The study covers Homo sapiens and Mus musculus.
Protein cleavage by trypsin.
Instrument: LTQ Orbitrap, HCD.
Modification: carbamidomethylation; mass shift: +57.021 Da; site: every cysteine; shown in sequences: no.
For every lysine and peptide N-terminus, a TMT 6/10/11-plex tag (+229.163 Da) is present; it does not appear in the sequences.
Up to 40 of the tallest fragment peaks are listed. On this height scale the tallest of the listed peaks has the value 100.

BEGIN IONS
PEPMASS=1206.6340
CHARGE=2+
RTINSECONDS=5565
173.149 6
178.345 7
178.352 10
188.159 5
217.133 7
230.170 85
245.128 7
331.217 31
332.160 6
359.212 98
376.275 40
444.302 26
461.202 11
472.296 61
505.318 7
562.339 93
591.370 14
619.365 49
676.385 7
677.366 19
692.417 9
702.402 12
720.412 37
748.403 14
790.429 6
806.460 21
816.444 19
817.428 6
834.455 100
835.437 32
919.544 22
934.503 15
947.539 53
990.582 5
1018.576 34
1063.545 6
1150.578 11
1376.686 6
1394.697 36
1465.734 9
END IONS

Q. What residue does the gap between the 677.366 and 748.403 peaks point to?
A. Between the peaks lies a gap of 71.037, matching alanine (A), for which the residue mass is 71.037.

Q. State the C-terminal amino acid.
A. Lysine, written K.

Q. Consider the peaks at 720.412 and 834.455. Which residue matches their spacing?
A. The gap comes to 114.043. The residue that fits is asparagine (N), residue mass 114.043.

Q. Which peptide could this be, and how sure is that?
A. EIFTNLAPFSEVSADGEK
Reliability: 0.99
Other candidates: none found

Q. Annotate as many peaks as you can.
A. b5 = 834.455; b1 = 359.212; y3 = 562.339; tag ion = 230.170; b2 = 472.296; b6 = 947.539; b3 = 619.365; y1 = 376.275; b4 = 720.412; y11 = 1394.697; b7 = 1018.576; y6 = 835.437; a1 = 331.217; a2 = 444.302; a6 = 919.544; a5 = 806.460; y4 = 677.366; b5-18 = 816.444; y7 = 934.503; y5 = 748.403; a3 = 591.370; b4-18 = 702.402; int(PFSE) = 461.202; y9 = 1150.578; y12 = 1465.734; a4 = 692.417; int(PF) = 245.128; int(PF-28) = 217.133; y2 = 505.318; y11-18 = 1376.686; int(PFS) = 332.160; b5-17 = 817.428; y8 = 1063.545; a7 = 990.582

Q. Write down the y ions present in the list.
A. y1, y2, y3, y4, y5, y6, y7, y8, y9, y11 and y12.

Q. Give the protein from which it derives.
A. DENN domain-containing protein 10 (DENND10, Q8TCE6, Homo sapiens), residues 307 to 324; number of other genes with the same peptide: 1.

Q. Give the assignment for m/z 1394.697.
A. The ion observed at m/z 1394.697 is y11. It represents the last 11 residues (PFSEVSADGEK), charge 1+.

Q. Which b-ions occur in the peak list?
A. b1, b2, b3, b4, b5, b6 and b7.